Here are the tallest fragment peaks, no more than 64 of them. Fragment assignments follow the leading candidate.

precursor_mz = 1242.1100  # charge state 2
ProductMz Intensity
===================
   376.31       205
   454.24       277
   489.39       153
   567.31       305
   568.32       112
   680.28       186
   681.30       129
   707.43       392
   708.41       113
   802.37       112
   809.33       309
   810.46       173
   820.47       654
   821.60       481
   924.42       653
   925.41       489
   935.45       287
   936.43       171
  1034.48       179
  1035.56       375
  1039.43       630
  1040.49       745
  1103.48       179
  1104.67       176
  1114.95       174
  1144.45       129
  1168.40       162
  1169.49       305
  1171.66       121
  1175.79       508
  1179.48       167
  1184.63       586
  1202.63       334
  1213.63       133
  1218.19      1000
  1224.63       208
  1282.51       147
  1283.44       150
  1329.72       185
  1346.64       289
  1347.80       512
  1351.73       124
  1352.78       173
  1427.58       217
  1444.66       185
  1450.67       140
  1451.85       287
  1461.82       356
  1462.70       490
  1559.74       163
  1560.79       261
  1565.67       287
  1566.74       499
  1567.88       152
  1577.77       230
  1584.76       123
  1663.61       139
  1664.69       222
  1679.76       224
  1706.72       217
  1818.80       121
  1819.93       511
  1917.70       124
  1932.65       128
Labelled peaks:
376.31 y1 +K[TMT6plex]
489.39 y2 +L
707.43 y4 +SM
820.47 y5 +I
935.45 y6 +D
1034.48 y7 +V
1444.66 y10 +ENS[Phospho]
1559.74 y11 +D
454.24 b2 +[TMT6plex]-SH
567.31 b3 +I
680.28 b4 +L
809.33 b5 +E
924.42 b6 +D
1039.43 b7 +D
1168.40 b8 +E
1282.51 b9 +N
1663.61 b12 +S[Phospho]VD
802.37 y5-H2O
1103.48 y8-H3PO4
1346.64 y10-H3PO4
1427.58 y10-NH3
1461.82 y11-H3PO4
1818.80 y14-H3PO4
1450.67 b11-H3PO4
1565.67 b12-H3PO4
568.32 b3 iso1
708.41 y4 iso1
810.46 b5 iso1
925.41 b6 iso1
936.43 y6 iso1
ID: [TMT6plex]-SHILEDDENS[Phospho]VDISMLK[TMT6plex] - secure, 99%
Modifications: a TMT 6/10/11-plex tag on the N-terminus, phosphorylation on S10 and a TMT 6/10/11-plex tag on K17
Molecular formula: C97[13C]8H174N23[15N]2O39PS
Precursor error: -0.6 ppm
Share of listed intensity explained: 43%
Bond coverage: 14 of 16
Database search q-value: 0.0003
From protein: WD repeat and HMG-box DNA-binding protein 1 (WDHD1, O75717)
Organism: Homo sapiens
Neutral mass: 2482.205 Da
Stretches of unproven order: S1-H2, S14-M15

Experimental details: The sample was obtained from Homo sapiens. Experimental condition: strain: HEK293T; material: cells; extract: phosphopeptide enrichment (Fe-NTA); fraction: 5. The sample was digested using trypsin. Instrument and fragmentation method: Orbitrap Fusion Lumos, CID. Fragment tolerance: 0.5 m/z.